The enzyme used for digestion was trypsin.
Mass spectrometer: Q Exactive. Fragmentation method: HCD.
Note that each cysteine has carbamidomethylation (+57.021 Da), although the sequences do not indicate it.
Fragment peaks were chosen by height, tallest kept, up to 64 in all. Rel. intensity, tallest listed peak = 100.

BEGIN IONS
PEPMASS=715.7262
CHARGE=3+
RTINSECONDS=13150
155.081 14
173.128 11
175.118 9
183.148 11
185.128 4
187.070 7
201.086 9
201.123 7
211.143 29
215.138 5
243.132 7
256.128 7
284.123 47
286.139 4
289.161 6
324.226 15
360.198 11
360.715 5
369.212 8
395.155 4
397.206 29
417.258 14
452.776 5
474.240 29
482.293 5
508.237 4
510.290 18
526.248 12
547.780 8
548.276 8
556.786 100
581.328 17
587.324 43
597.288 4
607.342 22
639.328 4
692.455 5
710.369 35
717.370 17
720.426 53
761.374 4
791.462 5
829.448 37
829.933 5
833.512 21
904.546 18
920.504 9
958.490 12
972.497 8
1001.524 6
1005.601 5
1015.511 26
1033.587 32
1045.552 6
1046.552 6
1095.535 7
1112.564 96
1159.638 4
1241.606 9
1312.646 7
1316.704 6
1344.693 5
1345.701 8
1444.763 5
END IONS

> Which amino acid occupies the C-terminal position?
R = arginine.

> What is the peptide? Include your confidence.
PLIPGELLAEPGELELNANR (99%)

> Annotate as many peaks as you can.
175.118 [y1], 289.161 [y2], 360.198 [y3], 474.240 [y4], 587.324 [y5], 829.448 [y7], 958.490 [y8], 1015.511 [y9], 1112.564 [y10], 556.786 [y10²⁺], 1241.606 [y11], 1312.646 [y12], 211.143 [b2], 324.226 [b3], 607.342 [b6], 720.426 [b7], 833.512 [b8], 904.546 [b9], 1033.587 [b10], 1316.704 [b13], 1095.535 [y10-NH3], 547.780 [y10-H2O²⁺], 548.276 [y10-NH3²⁺], 183.148 [a2], 155.081 [int PG], 185.128 [int LA], 187.070 [int GE], 201.086 [int AE], 215.138 [int EL-CO], 243.132 [int EL], 284.123 [int PGE], 397.206 [int IPGE], 510.290 [int PGELL], 526.248 [int PGELE], 581.328 [int PGELLA], 639.328 [int PGELEL]